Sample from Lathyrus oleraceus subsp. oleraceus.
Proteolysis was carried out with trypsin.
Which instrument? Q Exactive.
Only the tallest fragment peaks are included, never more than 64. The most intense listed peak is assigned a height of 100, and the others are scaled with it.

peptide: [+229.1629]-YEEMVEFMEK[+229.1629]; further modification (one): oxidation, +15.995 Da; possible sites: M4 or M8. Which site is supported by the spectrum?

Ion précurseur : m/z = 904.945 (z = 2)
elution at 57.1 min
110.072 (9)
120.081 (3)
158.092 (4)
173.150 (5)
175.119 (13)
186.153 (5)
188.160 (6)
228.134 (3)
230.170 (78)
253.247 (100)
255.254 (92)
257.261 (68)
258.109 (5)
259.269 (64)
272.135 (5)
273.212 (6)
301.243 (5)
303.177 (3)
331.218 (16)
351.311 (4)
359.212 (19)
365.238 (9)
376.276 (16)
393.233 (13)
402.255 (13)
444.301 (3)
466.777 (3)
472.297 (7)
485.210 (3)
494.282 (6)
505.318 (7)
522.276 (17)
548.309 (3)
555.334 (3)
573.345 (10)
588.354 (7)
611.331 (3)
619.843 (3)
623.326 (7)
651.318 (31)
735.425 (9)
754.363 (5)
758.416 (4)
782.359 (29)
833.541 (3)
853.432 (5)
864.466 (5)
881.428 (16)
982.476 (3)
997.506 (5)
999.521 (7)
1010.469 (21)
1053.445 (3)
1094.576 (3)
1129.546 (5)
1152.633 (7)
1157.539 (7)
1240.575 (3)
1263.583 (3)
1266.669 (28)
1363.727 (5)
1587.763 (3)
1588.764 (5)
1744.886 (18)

Putting the modification on M8 matches b4 at 782.359, b5 at 881.428 and b6 at 1010.469; putting it on M4 does not. The modified site is M8, giving [+229.1629]-YEEMVEFM[+15.9949]EK[+229.1629].

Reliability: high
What each peak is:
y1: 376.276
y2: 505.318
b1: 393.233
b2: 522.276
b3: 651.318
b4: 782.359
b5: 881.428
b6: 1010.469
b7: 1157.539
y3-CH4SO: 588.354
y4-CH4SO: 735.425
y5-CH4SO: 864.466
y7-CH4SO: 1094.576
b8-CH4SO: 1240.575
a1: 365.238
a2: 494.282
a3: 623.326
a4: 754.363
a5: 853.432
a6: 982.476
a7: 1129.546
imm(F): 120.081
intact tag: 230.170